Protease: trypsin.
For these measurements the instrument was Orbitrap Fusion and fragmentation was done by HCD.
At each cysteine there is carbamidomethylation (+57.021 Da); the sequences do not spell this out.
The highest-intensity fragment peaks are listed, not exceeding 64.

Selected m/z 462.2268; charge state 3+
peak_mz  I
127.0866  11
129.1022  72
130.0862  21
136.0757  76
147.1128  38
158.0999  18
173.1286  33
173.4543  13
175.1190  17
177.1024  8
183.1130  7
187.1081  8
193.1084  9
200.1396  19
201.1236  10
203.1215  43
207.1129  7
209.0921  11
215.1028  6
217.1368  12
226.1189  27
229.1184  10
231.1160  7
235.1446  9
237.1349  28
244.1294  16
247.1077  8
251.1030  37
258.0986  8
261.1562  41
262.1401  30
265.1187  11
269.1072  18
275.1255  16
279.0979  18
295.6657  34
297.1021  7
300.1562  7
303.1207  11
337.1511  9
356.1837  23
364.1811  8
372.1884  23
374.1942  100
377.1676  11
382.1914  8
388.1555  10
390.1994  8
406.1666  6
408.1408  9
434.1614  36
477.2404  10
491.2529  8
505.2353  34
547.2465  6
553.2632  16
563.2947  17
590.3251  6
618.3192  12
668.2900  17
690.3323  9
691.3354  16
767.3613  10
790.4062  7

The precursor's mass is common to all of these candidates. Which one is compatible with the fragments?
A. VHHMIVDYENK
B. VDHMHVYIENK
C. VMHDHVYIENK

Answer: A

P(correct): 99%
Annotated peaks: 147.1128 y1, 261.1562 y2, 390.1994 y3, 553.2632 y4, 668.2900 y5, 767.3613 y6, 237.1349 b2, 374.1942 b3, 505.2353 b4, 618.3192 b5, 129.1022 y1-H2O, 130.0862 y1-NH3, 244.1294 y2-NH3, 372.1884 y3-H2O, 356.1837 b3-H2O, 477.2404 a4, 590.3251 a5, 382.1914 internal HMI, 406.1666 internal HHM, 408.1408 internal DYE, 491.2529 internal IVDY, 136.0757 imm(Y)